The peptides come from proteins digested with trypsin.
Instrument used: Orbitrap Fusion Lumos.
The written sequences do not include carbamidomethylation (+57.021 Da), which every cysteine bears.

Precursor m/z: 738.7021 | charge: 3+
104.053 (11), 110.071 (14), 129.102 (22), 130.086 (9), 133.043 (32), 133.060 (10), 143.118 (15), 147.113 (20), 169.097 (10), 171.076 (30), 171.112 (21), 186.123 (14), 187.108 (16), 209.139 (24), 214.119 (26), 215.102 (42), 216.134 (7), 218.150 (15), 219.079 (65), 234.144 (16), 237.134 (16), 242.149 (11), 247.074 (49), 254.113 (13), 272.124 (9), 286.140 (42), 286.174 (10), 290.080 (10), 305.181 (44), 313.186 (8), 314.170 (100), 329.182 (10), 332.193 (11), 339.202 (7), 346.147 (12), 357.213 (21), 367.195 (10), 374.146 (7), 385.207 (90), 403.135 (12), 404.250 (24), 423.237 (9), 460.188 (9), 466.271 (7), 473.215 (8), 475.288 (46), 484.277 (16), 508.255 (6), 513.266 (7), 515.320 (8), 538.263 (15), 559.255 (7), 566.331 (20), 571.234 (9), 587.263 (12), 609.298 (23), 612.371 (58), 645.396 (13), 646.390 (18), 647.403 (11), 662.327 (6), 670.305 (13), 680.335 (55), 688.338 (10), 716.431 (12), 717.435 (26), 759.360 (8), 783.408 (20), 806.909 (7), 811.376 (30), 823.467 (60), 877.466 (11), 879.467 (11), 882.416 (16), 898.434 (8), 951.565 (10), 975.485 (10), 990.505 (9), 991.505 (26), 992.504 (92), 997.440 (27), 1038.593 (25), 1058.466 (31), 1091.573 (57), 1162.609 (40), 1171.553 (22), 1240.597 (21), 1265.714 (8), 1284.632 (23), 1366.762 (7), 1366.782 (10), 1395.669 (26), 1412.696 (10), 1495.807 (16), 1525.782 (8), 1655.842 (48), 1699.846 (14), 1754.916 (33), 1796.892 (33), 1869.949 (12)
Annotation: 147.113 is y1 +K; 218.150 is y2 +A; 515.320 is y5 +PSL; 612.371 is y6 +P; 823.467 is y8 +PN; 951.565 is y9 +K; 1038.593 is y10 +S; 1265.714 is y12 +NL; 1366.762 is y13 +T; 1495.807 is y14 +E; 1655.842 is y15 +C; 1754.916 is y16 +V; 247.074 is b2 +DM; 346.147 is b3 +V; 460.188 is b4 +N; 559.255 is b5 +V; 129.102 is y1-H2O; 130.086 is y1-NH3; 219.079 is a2; 313.186 is internal-VNV; 329.182 is internal-TNL; 473.215 is internal-VNVC; 104.053 is immonium M; 133.043 is immonium C(cam)
Top hit: DMVNVCETNLSKPNPPSLAK [98%]
Mods: only the fixed ones
Formula: C93H156N26O32S2
Calculated mass: 2213.0820 Da
Intensity explained: 25%
Cleavages seen: 14 of 19
Observed mass: 2213.084 Da
Stretches of unproven order: D1-M2, N9-L10, P13-N14, P16-L18
Further peaks fit a co-eluting peptide: TALHDAAMADCPSSIQLLCDHGASVNAK (4+), giving 286.174 is b3; 332.193 is y3; 423.237 is b4; 538.263 is b5; 609.298 is b6; 680.335 is b7; 783.408 is y8; 811.376 is b8; 882.416 is b9; 898.434 is y9; 997.440 is b10; 1058.466 is y10; 1171.553 is y11; 1284.632 is y12; 1412.696 is y13; 1525.782 is y14; 1699.846 is y16; 1796.892 is y17